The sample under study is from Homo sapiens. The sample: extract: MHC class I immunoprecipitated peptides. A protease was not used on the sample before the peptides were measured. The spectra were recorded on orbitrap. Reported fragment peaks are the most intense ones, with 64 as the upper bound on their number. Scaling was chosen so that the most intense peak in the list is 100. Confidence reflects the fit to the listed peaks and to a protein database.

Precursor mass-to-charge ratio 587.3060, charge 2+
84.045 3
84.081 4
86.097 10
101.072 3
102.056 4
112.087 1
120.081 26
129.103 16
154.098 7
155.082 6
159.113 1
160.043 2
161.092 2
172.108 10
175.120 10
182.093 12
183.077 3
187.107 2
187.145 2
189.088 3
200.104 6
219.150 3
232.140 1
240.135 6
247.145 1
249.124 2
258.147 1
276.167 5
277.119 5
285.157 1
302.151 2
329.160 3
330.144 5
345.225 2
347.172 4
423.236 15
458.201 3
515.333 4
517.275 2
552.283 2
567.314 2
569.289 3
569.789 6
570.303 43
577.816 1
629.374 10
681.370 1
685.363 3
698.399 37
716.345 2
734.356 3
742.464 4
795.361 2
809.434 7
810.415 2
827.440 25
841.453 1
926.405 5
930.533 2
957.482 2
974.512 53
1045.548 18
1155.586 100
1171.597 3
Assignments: imm. E-H2O 84.045 | imm. K-NH3 84.081 | a1 101.072 | imm. E 102.056 | imm. R-NH3 112.087 | imm. F 120.081 | a2 172.108 | y1 175.120 | b2-H2O 182.093 | b2-NH3 183.077 | b2 200.104 | int. EK-H2O 240.135 | int. FT 249.124 | int. EK 258.147 | y2 276.167 | int. FE 277.119 | b3-H2O 329.160 | b3-NH3 330.144 | b3 347.172 | y3 423.236 | b4-H2O 458.201 | int. FEKF 552.283 | y4 570.303 | y5-NH3 681.370 | y5 698.399 | b6-NH3 734.356 | y6-H2O 809.434 | y6-NH3 810.415 | y6 827.440 | y7-NH3 957.482 | y7 974.512 | y8 1045.548
Leading candidate: QAFEKFFTR [confident, 99%]
Modifications: none | Theoretical neutral mass: 1172.5978 Da | Share of listed intensity explained: 61% | Bonds covered: 8 of 8 | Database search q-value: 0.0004 | Taxon: Homo sapiens | Residues the ladder does not order: none